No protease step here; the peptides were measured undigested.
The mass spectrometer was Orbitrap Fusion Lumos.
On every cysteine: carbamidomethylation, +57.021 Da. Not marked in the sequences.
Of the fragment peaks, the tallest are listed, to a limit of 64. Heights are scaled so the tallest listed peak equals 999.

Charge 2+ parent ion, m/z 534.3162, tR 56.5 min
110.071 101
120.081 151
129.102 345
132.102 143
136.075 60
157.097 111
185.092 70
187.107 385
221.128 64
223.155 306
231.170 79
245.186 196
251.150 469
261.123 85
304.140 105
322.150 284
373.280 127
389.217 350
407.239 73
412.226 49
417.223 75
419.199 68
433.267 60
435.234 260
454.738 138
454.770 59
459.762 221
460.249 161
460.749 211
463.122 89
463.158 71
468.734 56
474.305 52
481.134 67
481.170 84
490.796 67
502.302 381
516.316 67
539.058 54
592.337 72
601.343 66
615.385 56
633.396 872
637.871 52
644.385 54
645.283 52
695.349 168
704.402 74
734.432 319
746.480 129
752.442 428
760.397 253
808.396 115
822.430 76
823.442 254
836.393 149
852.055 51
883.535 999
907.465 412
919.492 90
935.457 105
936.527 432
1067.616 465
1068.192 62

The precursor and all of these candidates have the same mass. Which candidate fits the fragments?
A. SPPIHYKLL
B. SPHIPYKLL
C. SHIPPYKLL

Candidate B: SPHIPYKLL. The number of matched b and y ions is 10 for A, 14 for B and 10 for C.

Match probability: 0.99
Peak labels:
132.102: y1
245.186: y2
373.280: y3
633.396: y5
746.480: y6
883.535: y7
490.796: y8^2
185.092: b2
322.150: b3
435.234: b4
695.349: b6
823.442: b7
412.226: b7^2
936.527: b8
304.140: b3-18
417.223: b4-18
459.762: b8-18^2
157.097: a2
407.239: a4
1067.616: p
223.155: HI-28 internal
251.150: HI internal
261.123: PY internal
389.217: PYK internal
502.302: IPYK internal
110.071: immonium H
136.075: immonium Y